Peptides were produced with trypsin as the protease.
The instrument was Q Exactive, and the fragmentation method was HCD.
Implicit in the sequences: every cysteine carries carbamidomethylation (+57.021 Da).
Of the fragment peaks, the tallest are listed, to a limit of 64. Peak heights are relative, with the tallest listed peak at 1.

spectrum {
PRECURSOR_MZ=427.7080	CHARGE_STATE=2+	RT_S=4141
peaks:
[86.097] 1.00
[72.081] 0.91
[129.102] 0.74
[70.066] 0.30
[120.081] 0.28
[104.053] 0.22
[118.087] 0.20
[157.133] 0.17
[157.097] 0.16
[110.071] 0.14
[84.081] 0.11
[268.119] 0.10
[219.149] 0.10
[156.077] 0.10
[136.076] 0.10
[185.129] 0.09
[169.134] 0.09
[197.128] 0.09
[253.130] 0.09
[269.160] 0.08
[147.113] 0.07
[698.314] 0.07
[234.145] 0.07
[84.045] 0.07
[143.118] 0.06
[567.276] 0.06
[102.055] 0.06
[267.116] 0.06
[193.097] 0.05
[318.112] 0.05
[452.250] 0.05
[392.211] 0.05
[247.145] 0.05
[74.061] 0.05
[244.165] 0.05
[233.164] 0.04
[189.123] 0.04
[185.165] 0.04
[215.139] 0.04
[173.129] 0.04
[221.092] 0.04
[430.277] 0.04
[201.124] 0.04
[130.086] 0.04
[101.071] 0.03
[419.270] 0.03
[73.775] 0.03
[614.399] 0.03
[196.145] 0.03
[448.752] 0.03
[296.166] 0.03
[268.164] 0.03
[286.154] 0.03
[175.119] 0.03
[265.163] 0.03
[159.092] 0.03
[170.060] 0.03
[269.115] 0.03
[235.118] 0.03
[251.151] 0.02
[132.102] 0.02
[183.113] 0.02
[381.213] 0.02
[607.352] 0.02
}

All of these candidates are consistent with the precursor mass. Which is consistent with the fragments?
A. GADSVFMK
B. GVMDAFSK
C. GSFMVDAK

GVMDAFSK, choice B. Ion types: b and y; matched: 1 for A, 7 for B and 1 for C.

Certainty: 0.99
Peaks accounted for:
y1 +K	147.113
y2 +S	234.145
y3 +F	381.213
y4 +A	452.250
y5 +D	567.276
y6 +M	698.314
b2 +GV	157.097
y1-NH3	130.086
a2	129.102
int MDA	318.112
immonium V	72.081
immonium K-NH3	84.081
immonium M	104.053
immonium F	120.081